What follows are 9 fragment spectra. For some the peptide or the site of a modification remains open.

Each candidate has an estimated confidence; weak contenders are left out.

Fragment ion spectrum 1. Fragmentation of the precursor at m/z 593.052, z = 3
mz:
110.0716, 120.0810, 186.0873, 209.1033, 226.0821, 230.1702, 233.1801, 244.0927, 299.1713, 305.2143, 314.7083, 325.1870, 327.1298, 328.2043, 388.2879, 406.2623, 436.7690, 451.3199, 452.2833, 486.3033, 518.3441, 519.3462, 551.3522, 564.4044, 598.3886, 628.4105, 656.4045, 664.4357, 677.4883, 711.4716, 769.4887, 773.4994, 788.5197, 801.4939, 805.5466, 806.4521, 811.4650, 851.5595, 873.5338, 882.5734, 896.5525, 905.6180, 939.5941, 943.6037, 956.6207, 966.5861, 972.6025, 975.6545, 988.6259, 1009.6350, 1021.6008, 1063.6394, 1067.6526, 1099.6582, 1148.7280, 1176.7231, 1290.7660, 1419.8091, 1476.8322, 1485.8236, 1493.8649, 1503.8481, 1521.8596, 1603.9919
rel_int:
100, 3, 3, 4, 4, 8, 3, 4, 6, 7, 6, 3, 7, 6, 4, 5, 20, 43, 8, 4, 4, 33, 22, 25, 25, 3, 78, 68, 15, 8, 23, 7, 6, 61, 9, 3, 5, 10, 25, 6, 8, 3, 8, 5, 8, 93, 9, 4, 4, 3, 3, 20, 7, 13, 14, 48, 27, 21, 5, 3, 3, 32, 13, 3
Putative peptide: [+304.2071]-FVLHAVQLIK[+304.2071] via the M+1 peak
P(correct): 0.99
Assigned peaks: {"110.0716": "imm. H", "120.0810": "imm. F", "299.1713": "int. AVQ", "305.2143": "whole tag", "436.7690": "b5^2+", "451.3199": "y1", "452.2833": "b1", "486.3033": "b6^2+", "551.3522": "b2", "564.4044": "y2", "664.4357": "b3", "677.4883": "y3", "773.4994": "a4", "788.5197": "y4-NH3", "801.4939": "b4", "805.5466": "y4", "975.6545": "y6", "1099.6582": "b7"}

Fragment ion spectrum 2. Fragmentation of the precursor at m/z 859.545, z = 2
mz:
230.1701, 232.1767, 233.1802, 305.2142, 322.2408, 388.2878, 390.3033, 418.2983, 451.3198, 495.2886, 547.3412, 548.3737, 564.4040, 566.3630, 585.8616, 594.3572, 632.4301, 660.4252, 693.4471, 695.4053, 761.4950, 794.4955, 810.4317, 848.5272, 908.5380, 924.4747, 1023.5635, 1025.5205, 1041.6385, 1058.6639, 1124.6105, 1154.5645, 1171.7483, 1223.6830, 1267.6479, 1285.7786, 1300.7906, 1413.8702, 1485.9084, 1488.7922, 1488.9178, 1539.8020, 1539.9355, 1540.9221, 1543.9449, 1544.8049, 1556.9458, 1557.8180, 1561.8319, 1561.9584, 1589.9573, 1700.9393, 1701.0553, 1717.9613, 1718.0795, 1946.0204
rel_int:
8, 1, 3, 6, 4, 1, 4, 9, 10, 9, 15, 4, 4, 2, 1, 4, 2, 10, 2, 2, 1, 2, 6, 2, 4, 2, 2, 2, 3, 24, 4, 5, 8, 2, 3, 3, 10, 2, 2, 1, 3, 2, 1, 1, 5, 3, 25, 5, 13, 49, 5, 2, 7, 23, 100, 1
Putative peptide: [+304.2071]-IEIPISGRPK[+304.2071]
P(correct): 0.99
Assigned peaks: {"305.2142": "whole tag", "390.3033": "a1", "418.2983": "b1", "451.3198": "y1", "547.3412": "b2", "548.3737": "y2", "585.8616": "b8^2+", "632.4301": "a3", "660.4252": "b3", "761.4950": "y4", "848.5272": "y5", "1041.6385": "y7-NH3", "1058.6639": "y7", "1171.7483": "y8", "1300.7906": "y9", "1718.0795": "precursor"}

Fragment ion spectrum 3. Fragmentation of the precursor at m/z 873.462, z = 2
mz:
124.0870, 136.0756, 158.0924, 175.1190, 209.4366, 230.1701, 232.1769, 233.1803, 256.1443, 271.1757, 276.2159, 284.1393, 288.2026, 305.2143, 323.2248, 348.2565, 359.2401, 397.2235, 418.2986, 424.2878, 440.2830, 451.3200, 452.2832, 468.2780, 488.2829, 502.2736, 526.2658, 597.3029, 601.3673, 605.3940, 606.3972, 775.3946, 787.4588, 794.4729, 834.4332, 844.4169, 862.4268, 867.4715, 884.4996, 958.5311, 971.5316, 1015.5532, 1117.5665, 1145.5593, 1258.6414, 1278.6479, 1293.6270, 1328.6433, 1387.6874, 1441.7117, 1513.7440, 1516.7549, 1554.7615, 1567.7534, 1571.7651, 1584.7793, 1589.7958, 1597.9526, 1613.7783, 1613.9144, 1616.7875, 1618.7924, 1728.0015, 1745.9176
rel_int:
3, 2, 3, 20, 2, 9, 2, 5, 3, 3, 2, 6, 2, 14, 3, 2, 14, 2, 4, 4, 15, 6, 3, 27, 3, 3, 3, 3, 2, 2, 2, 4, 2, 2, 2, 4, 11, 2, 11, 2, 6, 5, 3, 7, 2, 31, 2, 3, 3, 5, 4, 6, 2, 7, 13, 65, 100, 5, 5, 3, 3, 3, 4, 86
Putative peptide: not identified

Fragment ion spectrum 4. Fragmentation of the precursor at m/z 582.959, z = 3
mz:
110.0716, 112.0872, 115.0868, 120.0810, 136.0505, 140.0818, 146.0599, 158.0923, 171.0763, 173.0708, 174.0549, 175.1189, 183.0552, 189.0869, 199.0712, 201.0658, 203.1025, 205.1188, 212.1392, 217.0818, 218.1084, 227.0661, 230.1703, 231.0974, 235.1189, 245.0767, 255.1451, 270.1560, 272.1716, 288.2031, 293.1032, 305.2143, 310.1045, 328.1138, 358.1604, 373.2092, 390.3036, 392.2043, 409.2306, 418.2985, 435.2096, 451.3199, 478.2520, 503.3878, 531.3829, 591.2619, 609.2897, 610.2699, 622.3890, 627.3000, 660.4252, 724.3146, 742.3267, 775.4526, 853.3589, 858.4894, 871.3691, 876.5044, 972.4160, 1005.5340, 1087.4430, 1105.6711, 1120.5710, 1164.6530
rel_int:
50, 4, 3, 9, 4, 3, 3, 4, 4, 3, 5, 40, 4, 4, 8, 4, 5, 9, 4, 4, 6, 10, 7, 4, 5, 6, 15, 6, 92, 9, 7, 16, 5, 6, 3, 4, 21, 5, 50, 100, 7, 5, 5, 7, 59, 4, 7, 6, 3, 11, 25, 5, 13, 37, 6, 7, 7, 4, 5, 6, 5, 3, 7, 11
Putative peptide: [+304.2071]-LIEDTEDW[+31.9898]HPR
P(correct): 0.90
Assigned peaks: {"110.0716": "imm. H", "112.0872": "imm. R-NH3", "158.0923": "y1-NH3", "175.1189": "y1", "189.0869": "int. DT-CO", "199.0712": "int. DT-H2O", "203.1025": "int. TE-CO", "205.1188": "y3^2+", "217.0818": "int. DT", "227.0661": "int. ED-H2O", "231.0974": "int. TE", "235.1189": "int. HP", "245.0767": "int. ED", "255.1451": "y2-NH3", "272.1716": "y2", "305.2143": "whole tag", "358.1604": "int. IED", "390.3036": "a1", "392.2043": "y3-NH3", "409.2306": "y3", "418.2985": "b1", "503.3878": "a2", "531.3829": "b2", "609.2897": "y4-H2O", "610.2699": "y4-NH3", "627.3000": "y4", "660.4252": "b3", "724.3146": "y5-H2O", "742.3267": "y5", "775.4526": "b4", "853.3589": "y6-H2O", "858.4894": "b5-H2O", "871.3691": "y6", "876.5044": "b5", "972.4160": "y7", "1005.5340": "b6", "1087.4430": "y8", "1120.5710": "b7"}

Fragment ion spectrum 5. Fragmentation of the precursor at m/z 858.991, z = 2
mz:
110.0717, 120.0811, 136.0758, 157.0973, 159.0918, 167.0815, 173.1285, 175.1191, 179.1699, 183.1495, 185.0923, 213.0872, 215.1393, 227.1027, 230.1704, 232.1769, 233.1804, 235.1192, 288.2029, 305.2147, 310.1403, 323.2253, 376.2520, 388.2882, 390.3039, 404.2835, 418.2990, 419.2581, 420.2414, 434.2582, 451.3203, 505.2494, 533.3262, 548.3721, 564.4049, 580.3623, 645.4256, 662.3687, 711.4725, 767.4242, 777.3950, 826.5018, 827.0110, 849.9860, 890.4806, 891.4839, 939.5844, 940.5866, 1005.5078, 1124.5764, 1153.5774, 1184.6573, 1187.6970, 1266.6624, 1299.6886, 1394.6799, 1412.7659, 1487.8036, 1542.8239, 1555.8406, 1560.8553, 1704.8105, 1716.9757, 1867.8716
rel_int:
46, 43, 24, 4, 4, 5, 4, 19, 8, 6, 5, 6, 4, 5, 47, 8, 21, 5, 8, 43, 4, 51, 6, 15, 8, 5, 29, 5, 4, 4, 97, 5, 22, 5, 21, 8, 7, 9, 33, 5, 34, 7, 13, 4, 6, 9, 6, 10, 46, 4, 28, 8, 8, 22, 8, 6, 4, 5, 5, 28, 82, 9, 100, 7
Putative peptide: [+304.2071]-LDEDIDFIK[+304.2071] via the M+1 peak
P(correct): 0.99
Assigned peaks: {"120.0811": "imm. F", "305.2147": "whole tag", "390.3039": "a1", "418.2990": "b1", "451.3203": "y1", "533.3262": "b2", "564.4049": "y2", "662.3687": "b3", "711.4725": "y3", "777.3950": "b4", "826.5018": "y4", "890.4806": "b5", "891.4839": "b5 isotope", "939.5844": "y5", "940.5866": "y5 isotope", "1005.5078": "b6"}

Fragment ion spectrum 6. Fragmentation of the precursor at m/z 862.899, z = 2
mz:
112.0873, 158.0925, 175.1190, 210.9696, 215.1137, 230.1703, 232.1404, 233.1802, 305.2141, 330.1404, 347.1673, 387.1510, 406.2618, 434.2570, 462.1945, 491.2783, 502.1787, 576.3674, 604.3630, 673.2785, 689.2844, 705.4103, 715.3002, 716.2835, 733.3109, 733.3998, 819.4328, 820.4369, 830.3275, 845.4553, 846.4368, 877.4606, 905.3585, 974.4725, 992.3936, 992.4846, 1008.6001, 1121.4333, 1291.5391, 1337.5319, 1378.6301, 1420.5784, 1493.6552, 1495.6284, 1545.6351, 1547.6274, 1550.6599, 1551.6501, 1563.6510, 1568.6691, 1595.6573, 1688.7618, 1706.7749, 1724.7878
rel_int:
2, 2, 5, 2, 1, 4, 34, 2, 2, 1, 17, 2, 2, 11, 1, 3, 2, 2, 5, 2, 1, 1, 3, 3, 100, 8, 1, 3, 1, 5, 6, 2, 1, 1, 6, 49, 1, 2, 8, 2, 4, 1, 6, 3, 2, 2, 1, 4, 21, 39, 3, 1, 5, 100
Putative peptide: [+304.2071]-EGLESGDP[+15.9949]GTDDGR
P(correct): 0.70
Assigned peaks: {"112.0873": "imm. R-NH3", "158.0925": "y1-NH3", "175.1190": "y1", "215.1137": "y2-NH3", "232.1404": "y2", "305.2141": "whole tag", "330.1404": "y3-NH3", "347.1673": "y3", "387.1510": "int. DP[+15.9949]GT", "406.2618": "a1", "434.2570": "b1", "462.1945": "y4", "491.2783": "b2", "502.1787": "int. P[+15.9949]GTDD", "576.3674": "a3", "604.3630": "b3", "705.4103": "a4", "715.3002": "y7-H2O", "716.2835": "y7-NH3", "733.3109": "y7", "733.3998": "b4", "820.4369": "b5", "830.3275": "y8-H2O", "877.4606": "b6", "905.3585": "y9", "974.4725": "b7-H2O", "992.3936": "y10", "992.4846": "b7", "1121.4333": "y11", "1291.5391": "y13", "1378.6301": "b11", "1493.6552": "b12", "1724.7878": "precursor"}

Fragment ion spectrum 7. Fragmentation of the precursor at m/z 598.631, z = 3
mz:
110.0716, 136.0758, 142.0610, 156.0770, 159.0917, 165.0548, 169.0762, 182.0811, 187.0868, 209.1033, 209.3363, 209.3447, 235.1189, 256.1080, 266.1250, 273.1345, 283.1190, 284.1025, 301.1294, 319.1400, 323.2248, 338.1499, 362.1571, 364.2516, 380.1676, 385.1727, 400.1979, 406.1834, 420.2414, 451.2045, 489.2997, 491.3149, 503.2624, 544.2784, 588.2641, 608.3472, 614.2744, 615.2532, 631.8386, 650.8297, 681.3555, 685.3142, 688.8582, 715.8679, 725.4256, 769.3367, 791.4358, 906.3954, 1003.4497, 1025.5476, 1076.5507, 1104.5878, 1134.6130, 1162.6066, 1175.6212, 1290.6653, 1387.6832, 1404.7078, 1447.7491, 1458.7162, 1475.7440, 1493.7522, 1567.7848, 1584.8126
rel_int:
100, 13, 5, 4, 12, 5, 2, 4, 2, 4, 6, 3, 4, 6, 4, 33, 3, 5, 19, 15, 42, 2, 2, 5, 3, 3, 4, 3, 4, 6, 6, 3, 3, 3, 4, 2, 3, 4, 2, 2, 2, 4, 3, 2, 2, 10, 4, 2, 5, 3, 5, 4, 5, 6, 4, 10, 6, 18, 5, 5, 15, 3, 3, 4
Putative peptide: [+304.2071]-NWVSPHHQNAHY
P(correct): 0.99
Assigned peaks: {"110.0716": "imm. H", "136.0758": "imm. Y", "159.0917": "imm. W", "182.0811": "y1", "209.1033": "int. AH", "235.1189": "int. PH", "266.1250": "int. HQ", "301.1294": "y2-H2O", "319.1400": "y2", "380.1676": "int. HQN", "385.1727": "y6^2+", "451.2045": "int. HQNA", "614.2744": "int. PHHQN", "615.2532": "y5-NH3", "685.3142": "int. PHHQNA", "769.3367": "y6", "791.4358": "b4", "906.3954": "y7", "1003.4497": "y8", "1025.5476": "b6", "1134.6130": "a7", "1162.6066": "b7", "1290.6653": "b8", "1387.6832": "b9-NH3", "1404.7078": "b9", "1447.7491": "a10", "1458.7162": "b10-NH3", "1475.7440": "b10"}

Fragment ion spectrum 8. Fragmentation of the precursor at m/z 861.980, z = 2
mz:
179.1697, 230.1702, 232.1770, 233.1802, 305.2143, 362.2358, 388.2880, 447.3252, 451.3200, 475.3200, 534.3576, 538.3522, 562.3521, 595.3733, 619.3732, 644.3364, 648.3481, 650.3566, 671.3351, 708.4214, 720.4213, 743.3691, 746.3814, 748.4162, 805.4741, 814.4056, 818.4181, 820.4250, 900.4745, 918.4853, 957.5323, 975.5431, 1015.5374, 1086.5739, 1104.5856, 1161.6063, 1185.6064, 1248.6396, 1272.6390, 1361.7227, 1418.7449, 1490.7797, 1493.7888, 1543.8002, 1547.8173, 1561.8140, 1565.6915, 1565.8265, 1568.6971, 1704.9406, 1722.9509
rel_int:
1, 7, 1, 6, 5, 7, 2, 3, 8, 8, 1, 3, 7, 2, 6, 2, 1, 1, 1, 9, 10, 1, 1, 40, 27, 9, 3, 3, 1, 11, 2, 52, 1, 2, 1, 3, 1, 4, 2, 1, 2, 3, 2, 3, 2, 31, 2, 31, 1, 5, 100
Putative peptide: [+304.2071]-GLSGEP[+15.9949]GPP[+15.9949]GSK[+304.2071]
P(correct): 0.75
Assigned peaks: {"305.2143": "whole tag", "362.2358": "b1", "447.3252": "a2", "451.3200": "y1", "475.3200": "b2", "534.3576": "a3", "538.3522": "y2", "562.3521": "b3", "595.3733": "y3", "619.3732": "b4", "708.4214": "y4", "720.4213": "a5", "748.4162": "b5", "805.4741": "y5", "900.4745": "b7-H2O", "918.4853": "b7", "957.5323": "y7-H2O", "975.5431": "y7", "1015.5374": "b8", "1086.5739": "y8-H2O", "1104.5856": "y8", "1161.6063": "y9", "1185.6064": "b10", "1248.6396": "y10", "1272.6390": "b11", "1361.7227": "y11", "1722.9509": "precursor"}

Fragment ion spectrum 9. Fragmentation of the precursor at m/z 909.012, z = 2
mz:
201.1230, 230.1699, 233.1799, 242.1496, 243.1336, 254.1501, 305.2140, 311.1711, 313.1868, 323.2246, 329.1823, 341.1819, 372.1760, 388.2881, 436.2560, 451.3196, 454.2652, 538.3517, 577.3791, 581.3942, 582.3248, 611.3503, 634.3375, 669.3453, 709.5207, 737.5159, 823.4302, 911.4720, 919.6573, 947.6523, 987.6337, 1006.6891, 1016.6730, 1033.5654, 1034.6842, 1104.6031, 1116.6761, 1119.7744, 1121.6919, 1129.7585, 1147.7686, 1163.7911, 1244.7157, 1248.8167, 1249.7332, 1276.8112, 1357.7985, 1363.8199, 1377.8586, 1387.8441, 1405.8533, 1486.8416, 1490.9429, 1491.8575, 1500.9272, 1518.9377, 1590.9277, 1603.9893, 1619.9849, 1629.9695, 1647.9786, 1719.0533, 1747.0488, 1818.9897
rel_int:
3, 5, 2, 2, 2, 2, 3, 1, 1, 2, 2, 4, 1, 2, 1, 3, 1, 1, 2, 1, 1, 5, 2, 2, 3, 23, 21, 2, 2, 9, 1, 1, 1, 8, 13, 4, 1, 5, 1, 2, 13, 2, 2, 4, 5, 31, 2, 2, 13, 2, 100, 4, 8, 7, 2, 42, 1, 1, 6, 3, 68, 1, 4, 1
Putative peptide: ASLSIQIAPIPDC[+57.0215]K[+304.2071]
P(correct): 0.75
Assigned peaks: {"254.1501": "b3-H2O", "305.2140": "whole tag", "341.1819": "b4-H2O", "451.3196": "y1", "454.2652": "b5-H2O", "582.3248": "b6-H2O", "611.3503": "y2", "823.4302": "y4", "1033.5654": "y6", "1104.6031": "y7"}

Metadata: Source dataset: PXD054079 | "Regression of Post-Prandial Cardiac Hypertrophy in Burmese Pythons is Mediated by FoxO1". Organism of origin: Python bivittatus. Proteolysis: trypsin. Spectra from Q Exactive HF-X. The peak lists were processed by MaxQuant, which moves fragments of known charge to their 1+ m/z.